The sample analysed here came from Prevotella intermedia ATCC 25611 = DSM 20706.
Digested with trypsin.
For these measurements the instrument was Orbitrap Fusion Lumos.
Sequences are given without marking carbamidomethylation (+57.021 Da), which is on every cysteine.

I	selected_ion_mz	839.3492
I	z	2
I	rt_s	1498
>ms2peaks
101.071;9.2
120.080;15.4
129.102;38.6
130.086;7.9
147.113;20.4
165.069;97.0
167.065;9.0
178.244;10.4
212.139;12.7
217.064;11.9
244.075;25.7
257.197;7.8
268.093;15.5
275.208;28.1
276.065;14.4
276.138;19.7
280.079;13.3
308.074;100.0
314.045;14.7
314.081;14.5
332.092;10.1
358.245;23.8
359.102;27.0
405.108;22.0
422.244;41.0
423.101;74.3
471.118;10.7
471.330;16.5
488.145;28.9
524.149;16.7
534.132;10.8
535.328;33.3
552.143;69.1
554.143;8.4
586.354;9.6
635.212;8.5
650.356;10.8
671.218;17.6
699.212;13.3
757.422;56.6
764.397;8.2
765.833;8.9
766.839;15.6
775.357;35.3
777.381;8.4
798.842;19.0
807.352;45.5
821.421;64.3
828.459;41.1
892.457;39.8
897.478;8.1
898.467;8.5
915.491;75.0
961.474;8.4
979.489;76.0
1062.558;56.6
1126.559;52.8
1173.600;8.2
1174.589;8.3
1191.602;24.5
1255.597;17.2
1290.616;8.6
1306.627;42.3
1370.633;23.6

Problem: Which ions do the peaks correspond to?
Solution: 147.113: y1 +K | 275.208: y2 +K | 422.244: y3 +M[+15.9949] | 535.328: y4 +L | 650.356: y5 +D | 764.397: y6 +N | 821.421: y7 +G | 892.457: y8 +A | 979.489: y9 +S | 1126.559: y10 +F | 1255.597: y11 +E | 1370.633: y12 +D | 765.833: y13++ +C | 308.074: b2 +M[+15.9949]C | 423.101: b3 +D | 552.143: b4 +E | 699.212: b5 +F | 129.102: y1-H2O | 130.086: y1-NH3 | 257.197: y2-H2O | 358.245: y3-CH4SO | 471.330: y4-CH4SO | 586.354: y5-CH4SO | 757.422: y7-CH4SO | 828.459: y8-CH4SO | 915.491: y9-CH4SO | 961.474: y9-H2O | 1062.558: y10-CH4SO | 1191.602: y11-CH4SO | 1306.627: y12-CH4SO | 244.075: b2-CH4SO | 359.102: b3-CH4SO | 488.145: b4-CH4SO | 534.132: b4-H2O | 635.212: b5-CH4SO | 280.079: a2 | 524.149: a4 | 671.218: a5 | 807.352: parent-CH4SO++ | 276.065: internal CD | 276.138: internal M[+15.9949]K | 405.108: internal CDE | 120.080: imm F

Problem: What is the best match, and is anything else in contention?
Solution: M[+15.9949]CDEFSAGNDLM[+15.9949]KK (near certain)